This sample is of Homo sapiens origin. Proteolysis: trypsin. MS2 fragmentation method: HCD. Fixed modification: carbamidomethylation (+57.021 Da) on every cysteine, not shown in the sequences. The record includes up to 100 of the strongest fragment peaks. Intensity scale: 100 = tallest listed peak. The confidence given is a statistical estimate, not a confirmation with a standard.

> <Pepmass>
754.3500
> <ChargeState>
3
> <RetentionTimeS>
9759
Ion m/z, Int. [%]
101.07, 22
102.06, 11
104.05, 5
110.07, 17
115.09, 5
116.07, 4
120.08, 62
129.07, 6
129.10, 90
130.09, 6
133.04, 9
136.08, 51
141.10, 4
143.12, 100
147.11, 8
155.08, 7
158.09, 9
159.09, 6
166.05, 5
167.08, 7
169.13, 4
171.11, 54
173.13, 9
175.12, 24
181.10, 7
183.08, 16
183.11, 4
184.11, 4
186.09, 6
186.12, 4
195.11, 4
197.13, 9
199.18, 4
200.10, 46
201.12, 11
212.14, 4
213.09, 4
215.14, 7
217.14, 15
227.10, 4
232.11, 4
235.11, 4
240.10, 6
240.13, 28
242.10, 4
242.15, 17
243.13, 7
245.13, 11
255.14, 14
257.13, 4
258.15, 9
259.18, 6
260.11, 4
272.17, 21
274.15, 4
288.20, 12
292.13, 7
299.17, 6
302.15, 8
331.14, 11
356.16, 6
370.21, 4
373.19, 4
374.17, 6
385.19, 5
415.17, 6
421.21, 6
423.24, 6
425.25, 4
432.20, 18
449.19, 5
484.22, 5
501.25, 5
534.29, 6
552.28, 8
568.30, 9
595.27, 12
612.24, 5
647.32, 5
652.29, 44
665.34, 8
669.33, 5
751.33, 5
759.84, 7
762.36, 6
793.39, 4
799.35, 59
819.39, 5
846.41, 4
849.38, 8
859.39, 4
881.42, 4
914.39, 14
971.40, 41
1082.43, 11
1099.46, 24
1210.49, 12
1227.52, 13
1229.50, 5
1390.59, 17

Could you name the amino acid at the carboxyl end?
R = arginine.

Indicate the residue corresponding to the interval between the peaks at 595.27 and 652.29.
The residue matching the gap of 57.02 is glycine (G), residue mass 57.02.

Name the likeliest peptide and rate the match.
GIAQMLEKYQQGDFGYCPR (0.90)

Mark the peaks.
101.07 [Q immonium] | 102.06 [E immonium] | 104.05 [M immonium] | 120.08 [F immonium] | 133.04 [C(cam) immonium] | 136.08 [Y immonium] | 143.12 [a2+] | 158.09 [y1-NH3+] | 171.11 [b2+] | 175.12 [y1+] | 186.09 [int QG] | 200.10 [int AQ] | 215.14 [int LE-CO] | 217.14 [int ML-CO] | 232.11 [int QM-CO] | 240.13 [int EK-H2O] | 242.15 [b3+] | 243.13 [int LE] | 245.13 [int ML] | 255.14 [y2-NH3+] | 257.13 [int QQ] | 258.15 [int EK] | 260.11 [int QM] | 272.17 [y2+] | 292.13 [int YQ] | 331.14 [int AQM] | 356.16 [int MLE-H2O] | 370.21 [b4+] | 373.19 [int QML] | 374.17 [int MLE] | 415.17 [y3-NH3+] | 421.21 [int EKY] | 432.20 [y3+] | 484.22 [b5-NH3+] | 501.25 [b5+] | 534.29 [int LEKY] | 595.27 [y4+] | 652.29 [y5+] | 665.34 [b12-H2O++] | 751.33 [y12-NH3++] | 759.84 [y12++] | 799.35 [y6+] | 914.39 [y7+] | 971.40 [y8+] | 1082.43 [y9-NH3+] | 1099.46 [y9+] | 1210.49 [y10-NH3+] | 1227.52 [y10+] | 1390.59 [y11+]

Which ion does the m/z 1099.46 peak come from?
The identity of the m/z 1099.46 peak is y9+: the last 9 residues (QGDFGYCPR), charge 1+.

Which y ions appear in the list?
y1, y2, y3, y4, y5, y6, y7, y8, y9, y10, y11 and y12.

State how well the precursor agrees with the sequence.
Calculated m/z: 754.3541; error: -5.5 ppm.